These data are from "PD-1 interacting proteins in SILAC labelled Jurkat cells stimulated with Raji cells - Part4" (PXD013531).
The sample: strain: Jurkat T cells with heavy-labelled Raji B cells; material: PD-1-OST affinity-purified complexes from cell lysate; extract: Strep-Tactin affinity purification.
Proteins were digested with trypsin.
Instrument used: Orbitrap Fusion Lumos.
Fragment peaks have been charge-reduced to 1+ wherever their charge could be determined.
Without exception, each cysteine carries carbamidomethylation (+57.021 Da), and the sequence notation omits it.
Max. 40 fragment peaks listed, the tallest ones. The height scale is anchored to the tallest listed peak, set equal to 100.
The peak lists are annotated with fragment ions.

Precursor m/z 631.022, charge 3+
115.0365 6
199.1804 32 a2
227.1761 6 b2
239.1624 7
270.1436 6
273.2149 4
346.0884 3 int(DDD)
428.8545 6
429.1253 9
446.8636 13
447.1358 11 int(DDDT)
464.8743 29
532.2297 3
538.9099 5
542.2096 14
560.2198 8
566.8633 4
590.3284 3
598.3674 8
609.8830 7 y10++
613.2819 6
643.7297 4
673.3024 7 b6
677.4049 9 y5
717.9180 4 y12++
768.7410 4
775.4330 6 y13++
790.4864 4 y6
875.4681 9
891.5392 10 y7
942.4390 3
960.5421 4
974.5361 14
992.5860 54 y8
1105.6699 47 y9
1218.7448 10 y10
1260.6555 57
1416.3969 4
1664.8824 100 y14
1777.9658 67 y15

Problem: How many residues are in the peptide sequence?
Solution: Peptide length = 16 residues.

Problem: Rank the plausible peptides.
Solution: ILDDDTIITTLENLK[+8.0142]R[+10.0083]
Estimated confidence: 0.99